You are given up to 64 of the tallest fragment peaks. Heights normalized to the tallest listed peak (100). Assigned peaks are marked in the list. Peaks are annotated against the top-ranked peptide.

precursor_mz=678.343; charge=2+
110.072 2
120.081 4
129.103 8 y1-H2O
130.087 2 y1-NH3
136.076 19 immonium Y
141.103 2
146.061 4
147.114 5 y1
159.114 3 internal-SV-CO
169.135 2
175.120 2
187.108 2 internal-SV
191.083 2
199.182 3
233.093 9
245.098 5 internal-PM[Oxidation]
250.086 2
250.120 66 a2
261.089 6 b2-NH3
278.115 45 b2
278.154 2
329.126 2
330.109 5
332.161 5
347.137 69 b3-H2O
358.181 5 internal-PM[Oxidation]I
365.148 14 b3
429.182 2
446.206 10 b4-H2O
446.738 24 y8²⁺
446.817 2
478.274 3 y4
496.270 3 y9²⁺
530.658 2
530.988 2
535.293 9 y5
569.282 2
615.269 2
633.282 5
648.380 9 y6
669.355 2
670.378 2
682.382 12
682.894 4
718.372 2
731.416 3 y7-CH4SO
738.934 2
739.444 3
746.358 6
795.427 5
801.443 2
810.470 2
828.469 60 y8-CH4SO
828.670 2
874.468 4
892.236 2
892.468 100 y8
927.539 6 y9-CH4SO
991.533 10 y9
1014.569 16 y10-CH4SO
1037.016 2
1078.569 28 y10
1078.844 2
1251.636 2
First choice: NYSVPM[Oxidation]IGSMIK (0.99)
Mods: oxidation on M6
Chemical formula: C59H98N14O18S2
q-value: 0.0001
From protein: CoB--CoM heterodisulfide reductase 1 iron-sulfur subunit A (DEACI_0457, A0A8S0W1S7)
Protein's organism: Acididesulfobacillus acetoxydans
Order not fixed by the main ion series: N1-Y2, P5-M6, S9-I11

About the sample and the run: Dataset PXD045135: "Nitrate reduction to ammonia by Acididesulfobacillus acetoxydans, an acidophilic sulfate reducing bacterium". Organism of origin: Acididesulfobacillus acetoxydans. Sample conditions: strain: DSM 29876; material: cells; medium: anoxic basal medium with glycerol and yeast extract; time: mid-exponential phase; treatment: sulfate as electron acceptor (20 mM sulfate). Proteins were subjected to digestion with trypsin. Mass spectrometer Orbitrap Exploris 480, fragmentation HCD.